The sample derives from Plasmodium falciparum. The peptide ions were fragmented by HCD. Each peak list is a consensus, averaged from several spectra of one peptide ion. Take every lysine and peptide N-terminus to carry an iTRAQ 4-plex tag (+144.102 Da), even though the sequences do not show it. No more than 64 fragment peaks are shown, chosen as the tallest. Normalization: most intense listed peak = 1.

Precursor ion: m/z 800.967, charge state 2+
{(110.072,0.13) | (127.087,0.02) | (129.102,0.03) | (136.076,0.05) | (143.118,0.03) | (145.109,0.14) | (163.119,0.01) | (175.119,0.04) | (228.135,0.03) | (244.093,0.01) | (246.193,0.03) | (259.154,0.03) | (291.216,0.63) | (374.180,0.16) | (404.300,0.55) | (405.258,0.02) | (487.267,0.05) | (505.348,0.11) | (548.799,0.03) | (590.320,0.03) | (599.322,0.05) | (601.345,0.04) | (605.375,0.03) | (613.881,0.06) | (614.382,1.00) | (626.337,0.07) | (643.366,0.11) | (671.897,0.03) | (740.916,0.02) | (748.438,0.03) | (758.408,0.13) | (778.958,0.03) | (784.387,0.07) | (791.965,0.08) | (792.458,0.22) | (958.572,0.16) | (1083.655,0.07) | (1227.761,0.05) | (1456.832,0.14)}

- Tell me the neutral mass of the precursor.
  From (m/z − 1.00728) × 2 we get 1599.919 Da.

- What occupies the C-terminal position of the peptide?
  Lysine, written K.

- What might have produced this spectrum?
  NDIRPLNETLK
Chance of being right: 99%
Close rivals: none close

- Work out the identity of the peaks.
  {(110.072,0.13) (?) | (127.087,0.02) (?) | (129.102,0.03) (?) | (136.076,0.05) (?) | (143.118,0.03) (?) | (145.109,0.14) (cleaved tag) | (163.119,0.01) (?) | (175.119,0.04) (?) | (228.135,0.03) (internal-LN) | (244.093,0.01) (internal-NE) | (246.193,0.03) (?) | (259.154,0.03) (b1) | (291.216,0.63) (y1) | (374.180,0.16) (b2) | (404.300,0.55) (y2) | (405.258,0.02) (?) | (487.267,0.05) (b3) | (505.348,0.11) (y3) | (548.799,0.03) (b8^2) | (590.320,0.03) (b9-H2O^2) | (599.322,0.05) (b9^2) | (601.345,0.04) (?) | (605.375,0.03) (y9-H2O^2) | (613.881,0.06) (?) | (614.382,1.00) (y9^2) | (626.337,0.07) (b4-NH3) | (643.366,0.11) (b4) | (671.897,0.03) (y10^2) | (740.916,0.02) (?) | (748.438,0.03) (y5) | (758.408,0.13) (?) | (778.958,0.03) (?) | (784.387,0.07) (?) | (791.965,0.08) (precursor-H2O^2) | (792.458,0.22) (precursor-NH3^2) | (958.572,0.16) (y7) | (1083.655,0.07) (?) | (1227.761,0.05) (y9) | (1456.832,0.14) (?)}

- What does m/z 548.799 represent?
  The signal at m/z 548.799 corresponds to b8^2, namely the first 8 residues (NDIRPLNE), charge 2+.

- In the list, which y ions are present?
  y1, y2, y3, y5, y7, y9 and y10.

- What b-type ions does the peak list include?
  b1, b2, b3, b4, b8 and b9.